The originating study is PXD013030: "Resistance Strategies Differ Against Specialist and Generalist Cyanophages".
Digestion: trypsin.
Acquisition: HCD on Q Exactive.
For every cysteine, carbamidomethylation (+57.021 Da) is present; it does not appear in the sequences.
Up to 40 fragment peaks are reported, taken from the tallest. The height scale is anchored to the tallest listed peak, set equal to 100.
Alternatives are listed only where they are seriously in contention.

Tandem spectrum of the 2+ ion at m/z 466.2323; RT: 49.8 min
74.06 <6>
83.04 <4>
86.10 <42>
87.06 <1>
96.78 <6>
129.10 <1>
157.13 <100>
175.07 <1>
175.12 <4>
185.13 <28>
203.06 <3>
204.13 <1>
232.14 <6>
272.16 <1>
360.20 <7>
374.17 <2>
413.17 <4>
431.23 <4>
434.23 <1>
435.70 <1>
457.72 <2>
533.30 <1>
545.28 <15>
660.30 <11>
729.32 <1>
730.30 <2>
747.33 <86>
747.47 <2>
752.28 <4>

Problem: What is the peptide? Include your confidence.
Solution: AISDNAQGR (confidence 0.99)

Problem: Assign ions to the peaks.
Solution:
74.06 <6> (unknown)
83.04 <4> (unknown)
86.10 <42> (Imm-L/I)
87.06 <1> (Imm-N)
96.78 <6> (unknown)
129.10 <1> (unknown)
157.13 <100> (a2)
175.07 <1> (int SD-CO)
175.12 <4> (y1)
185.13 <28> (b2)
203.06 <3> (int SD)
204.13 <1> (unknown)
232.14 <6> (y2)
272.16 <1> (b3)
360.20 <7> (y3)
374.17 <2> (y7++)
413.17 <4> (unknown)
431.23 <4> (y4)
434.23 <1> (unknown)
435.70 <1> (unknown)
457.72 <2> (unknown)
533.30 <1> (unknown)
545.28 <15> (y5)
660.30 <11> (y6)
729.32 <1> (unknown)
730.30 <2> (y7-NH3)
747.33 <86> (y7)
747.47 <2> (unknown)
752.28 <4> (unknown)